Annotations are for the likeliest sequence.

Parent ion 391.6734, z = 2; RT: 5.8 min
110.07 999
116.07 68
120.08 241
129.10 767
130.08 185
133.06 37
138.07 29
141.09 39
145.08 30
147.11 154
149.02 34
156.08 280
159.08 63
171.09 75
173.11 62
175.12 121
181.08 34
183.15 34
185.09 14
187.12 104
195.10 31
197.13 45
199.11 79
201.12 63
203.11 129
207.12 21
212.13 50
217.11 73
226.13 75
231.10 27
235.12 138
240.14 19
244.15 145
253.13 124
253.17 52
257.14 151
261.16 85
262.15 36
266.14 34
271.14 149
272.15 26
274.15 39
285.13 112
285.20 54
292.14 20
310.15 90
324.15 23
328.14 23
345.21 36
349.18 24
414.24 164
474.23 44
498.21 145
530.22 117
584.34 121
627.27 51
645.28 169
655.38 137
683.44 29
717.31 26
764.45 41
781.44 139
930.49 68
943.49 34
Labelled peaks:
m/z 156.08: y1 +H
m/z 253.13: y2 +P
m/z 310.15: y3 +G
m/z 498.21: y5 +GM
m/z 645.28: y6 +F
m/z 285.13: b2 +HF
m/z 530.22: b5 +GMG
m/z 627.27: b6 +P
m/z 138.07: y1-H2O
m/z 235.12: y2-H2O
m/z 292.14: y3-H2O
m/z 324.15: b3-H2O
m/z 257.14: a2
m/z 110.07: immonium H
m/z 120.08: immonium F
ID: HFGMGPH - fairly high, 95%
Modified residues: none
Error: -0.9 ppm
Intensity explained: 41%
Backbone bonds with an ion: 5 of 6
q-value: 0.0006
Measured neutral mass: 781.332 Da
Peptide ends: one end was not made by the enzyme
Order not shown by the fragments: G3-M4

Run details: Proteolysis: trypsin.